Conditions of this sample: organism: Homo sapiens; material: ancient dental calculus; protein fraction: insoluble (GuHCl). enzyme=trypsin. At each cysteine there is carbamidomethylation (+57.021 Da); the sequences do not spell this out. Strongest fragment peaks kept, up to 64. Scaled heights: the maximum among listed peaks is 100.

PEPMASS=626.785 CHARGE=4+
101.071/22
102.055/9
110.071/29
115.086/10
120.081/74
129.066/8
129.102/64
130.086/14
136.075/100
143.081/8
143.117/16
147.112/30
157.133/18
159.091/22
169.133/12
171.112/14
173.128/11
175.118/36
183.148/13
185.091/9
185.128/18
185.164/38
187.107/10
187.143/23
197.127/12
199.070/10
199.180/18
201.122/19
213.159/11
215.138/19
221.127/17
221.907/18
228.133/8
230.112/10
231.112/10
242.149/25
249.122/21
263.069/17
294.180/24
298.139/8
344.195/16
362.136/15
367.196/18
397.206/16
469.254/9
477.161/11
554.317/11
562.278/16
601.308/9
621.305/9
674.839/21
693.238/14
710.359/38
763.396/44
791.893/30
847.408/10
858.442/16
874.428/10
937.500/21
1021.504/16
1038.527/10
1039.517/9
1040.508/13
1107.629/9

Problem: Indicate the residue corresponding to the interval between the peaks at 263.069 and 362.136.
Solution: The match is valine (V): gap 99.067, residue mass 99.068.

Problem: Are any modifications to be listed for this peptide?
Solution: Yes, this peptide carries oxidation on M1 and deamidation on N2.

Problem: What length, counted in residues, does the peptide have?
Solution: Its length is 21 residues.

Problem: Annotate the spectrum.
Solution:
ion	m/z
y(1) +K	147.112
y(2) +F	294.180
y(4) +HM	562.278
y(7) +VAD	847.408
y(10)(2+) +TRP	601.308
y(11)(2+) +F	674.839
y(12)(2+) +A	710.359
y(13)(2+) +Y	791.893
b(2) +M[Oxidation]N[Deamidated]	263.069
b(3) +V	362.136
b(4) +D	477.161
b(6) +TD	693.238
y(1)-H2O	129.102
y(1)-NH3	130.086
b(2)-CH4SO	199.070
b(3)-CH4SO	298.139
imm(Q)	101.071
imm(H)	110.071
imm(F)	120.081
imm(Y)	136.075

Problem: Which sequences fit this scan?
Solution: M[Oxidation]N[Deamidated]VDTDTQYAFTRPVADHMFK
Match confidence: very strong
Runners-up: none in contention